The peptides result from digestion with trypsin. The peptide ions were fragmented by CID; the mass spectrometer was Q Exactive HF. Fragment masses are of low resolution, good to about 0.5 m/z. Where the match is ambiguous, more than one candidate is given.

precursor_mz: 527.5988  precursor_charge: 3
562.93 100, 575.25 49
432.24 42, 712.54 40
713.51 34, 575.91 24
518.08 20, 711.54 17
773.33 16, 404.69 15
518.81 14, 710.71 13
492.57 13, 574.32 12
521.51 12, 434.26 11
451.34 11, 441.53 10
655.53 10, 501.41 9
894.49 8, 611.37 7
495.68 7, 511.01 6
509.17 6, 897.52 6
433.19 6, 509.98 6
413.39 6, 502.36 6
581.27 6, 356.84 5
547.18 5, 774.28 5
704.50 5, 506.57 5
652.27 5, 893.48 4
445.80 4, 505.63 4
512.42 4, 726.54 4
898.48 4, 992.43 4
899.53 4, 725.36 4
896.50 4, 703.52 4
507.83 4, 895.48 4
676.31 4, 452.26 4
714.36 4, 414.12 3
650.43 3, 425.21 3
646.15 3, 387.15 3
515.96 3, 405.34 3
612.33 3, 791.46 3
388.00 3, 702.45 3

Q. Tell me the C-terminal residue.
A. Arginine, symbol R.

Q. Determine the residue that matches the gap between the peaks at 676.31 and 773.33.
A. Spacing 97.02 -> proline (P), residue mass 97.05.

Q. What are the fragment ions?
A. 432.24 = y3 +C[+57.0215]PR; 547.18 = y4 +D; 676.31 = y5 +E; 773.33 = y6 +P; 387.15 = y6++; 574.32 = y9++ +FAR; 434.26 = b1 +[+304.2071]-E; 581.27 = b2 +F; 652.27 = b3 +A; 404.69 = b4++ +R; 518.08 = b6++ +PE; 575.25 = b7++ +D; 655.53 = b8++ +C[+57.0215]; 433.19 = y3 isotope; 774.28 = y6 isotope

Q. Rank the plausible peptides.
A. [+304.2071]-EFARPEDC[+57.0215]PR
ID confidence: high

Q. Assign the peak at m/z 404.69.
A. The annotation at m/z 404.69 is b4++, which stands for the first 4 residues (EFAR), charge 2+.